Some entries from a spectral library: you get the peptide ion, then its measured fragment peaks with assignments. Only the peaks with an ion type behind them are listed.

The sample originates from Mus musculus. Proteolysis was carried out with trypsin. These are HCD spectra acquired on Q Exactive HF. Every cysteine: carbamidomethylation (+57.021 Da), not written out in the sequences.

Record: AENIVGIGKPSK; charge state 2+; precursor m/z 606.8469
129.102 = 83 y1-H2O
130.086 = 35 y1-NH3
147.112 = 73 y1
173.091 = 24 a2
201.086 = 49 b2
228.133 = 20 int GIG
234.143 = 11 y2
315.128 = 100 b3
331.196 = 57 y3
400.217 = 38 a4
428.212 = 28 b4
516.312 = 28 y5
629.393 = 12 y6
686.417 = 88 y7
785.485 = 91 y8
Match probability: 99%

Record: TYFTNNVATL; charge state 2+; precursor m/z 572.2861
120.080 = 80 immonium F
132.102 = 34 y1
136.075 = 72 immonium Y
215.138 = 26 y2-H2O
233.148 = 59 y2
237.122 = 100 a2
265.117 = 27 b2
286.174 = 11 y3-H2O
328.163 = 7 int NNV
330.142 = 8 int TNN
429.208 = 7 int TNNV
477.207 = 9 int FTNN
631.337 = 7 y6
724.291 = 10 b6-NH3
741.317 = 17 b6
Match probability: 99%

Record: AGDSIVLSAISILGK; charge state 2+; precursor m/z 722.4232
129.065 = 18 b2
129.102 = 21 y1-H2O
130.086 = 8 y1-NH3
147.112 = 18 y1
173.128 = 19 int SI-CO
185.164 = 7 int IV-CO
201.122 = 28 int SI
203.065 = 11 int DS
204.133 = 30 y2
213.158 = 8 int IV
244.091 = 35 b3
254.148 = 14 int LSA-H2O
260.086 = 14 int GDS
272.158 = 9 int LSA
300.190 = 16 y3-NH3
303.128 = 8 a4
313.113 = 61 b4-H2O
317.217 = 42 y3
331.123 = 53 b4
359.191 = 7 int SAIS
371.227 = 12 int VLSA
385.242 = 7 int LSAI
416.212 = 49 a5
426.196 = 44 b5-H2O
430.301 = 16 y4
444.207 = 26 b5
515.280 = 8 a6
517.332 = 38 y5
525.265 = 11 b6-H2O
543.275 = 14 b6
630.416 = 17 y6
684.424 = 7 y7-NH3
701.452 = 26 y7
788.484 = 75 y8
901.568 = 92 y9
1000.635 = 100 y10
1113.719 = 10 y11
Match probability: 99%